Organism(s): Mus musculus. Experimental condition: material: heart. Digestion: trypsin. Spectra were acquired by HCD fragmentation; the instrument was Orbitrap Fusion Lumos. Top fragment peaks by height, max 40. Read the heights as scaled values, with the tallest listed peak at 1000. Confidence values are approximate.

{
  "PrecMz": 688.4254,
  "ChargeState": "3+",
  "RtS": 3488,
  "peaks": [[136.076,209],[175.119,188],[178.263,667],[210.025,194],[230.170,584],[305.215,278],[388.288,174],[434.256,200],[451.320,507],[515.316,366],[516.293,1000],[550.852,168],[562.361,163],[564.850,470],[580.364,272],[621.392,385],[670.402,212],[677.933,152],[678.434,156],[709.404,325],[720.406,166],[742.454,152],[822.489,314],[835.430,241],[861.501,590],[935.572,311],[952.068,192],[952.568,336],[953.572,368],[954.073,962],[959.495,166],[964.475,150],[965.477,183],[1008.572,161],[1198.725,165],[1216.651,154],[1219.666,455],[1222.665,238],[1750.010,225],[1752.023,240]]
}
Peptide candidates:
* [+304.2071]-EK[+304.2071]YVLLEEK[+304.2071] (secure)
Modified residues: a TMTpro tag on the N-terminus, a TMTpro tag on K2 and a TMTpro tag on K9
Formula: C77[13C]21H162N14[15N]6O26
Calculated mass: 2062.2496 Da
Intensity explained: 33%
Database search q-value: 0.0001
Protein's organism: Mus musculus
Precursor neutral mass: 2062.254 Da
Matched peaks: immonium Y (136.076); cleaved tag (305.215); b1 (434.256); y1 (451.320); b3^2 (515.316); b4^2 (564.850); y2 (580.364); b5^2 (621.392); b6^2 (677.933); b6^2 13C (678.434); y3 (709.404); b7^2 (742.454); y4 (822.489); y5 (935.572)